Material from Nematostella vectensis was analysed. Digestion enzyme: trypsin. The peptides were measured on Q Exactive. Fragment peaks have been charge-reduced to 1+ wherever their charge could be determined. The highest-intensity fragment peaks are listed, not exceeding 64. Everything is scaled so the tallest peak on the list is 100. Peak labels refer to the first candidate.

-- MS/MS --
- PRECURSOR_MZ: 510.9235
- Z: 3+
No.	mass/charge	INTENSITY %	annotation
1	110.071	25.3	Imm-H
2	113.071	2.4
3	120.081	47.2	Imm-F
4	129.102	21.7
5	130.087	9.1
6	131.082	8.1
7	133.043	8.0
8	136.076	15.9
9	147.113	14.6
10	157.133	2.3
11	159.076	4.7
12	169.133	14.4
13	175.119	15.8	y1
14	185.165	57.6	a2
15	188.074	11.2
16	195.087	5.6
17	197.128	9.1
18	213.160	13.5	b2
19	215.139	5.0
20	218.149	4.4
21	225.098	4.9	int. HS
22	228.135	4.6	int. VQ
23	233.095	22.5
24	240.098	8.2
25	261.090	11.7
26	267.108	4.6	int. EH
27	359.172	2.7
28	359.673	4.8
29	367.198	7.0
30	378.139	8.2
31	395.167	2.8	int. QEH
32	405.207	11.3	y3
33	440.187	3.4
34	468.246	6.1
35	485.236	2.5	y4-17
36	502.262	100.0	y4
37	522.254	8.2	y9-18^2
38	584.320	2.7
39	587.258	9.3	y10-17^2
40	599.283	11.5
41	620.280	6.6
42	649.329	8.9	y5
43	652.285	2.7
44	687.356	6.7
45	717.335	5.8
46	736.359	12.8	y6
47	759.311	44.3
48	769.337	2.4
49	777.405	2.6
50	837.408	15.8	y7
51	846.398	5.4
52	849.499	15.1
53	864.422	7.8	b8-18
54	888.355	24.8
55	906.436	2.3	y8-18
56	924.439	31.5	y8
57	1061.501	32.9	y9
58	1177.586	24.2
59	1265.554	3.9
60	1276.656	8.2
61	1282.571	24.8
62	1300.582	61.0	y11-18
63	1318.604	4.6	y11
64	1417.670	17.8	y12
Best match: LVQEHSTSFPTER
Probability: 0.99
Mods: none
Monoisotopic mass: 1529.7474 Da
Mass error: +0.8 ppm
Share of listed intensity explained: 56%
Cleavages seen: 10 of 12
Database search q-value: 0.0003
Protein: Protein SSUH2 homolog (NEMVEDRAFT_v1g100491, A7S166)
Location: 242-254
Residues whose order the peaks leave open: Q3-E4, T11-E12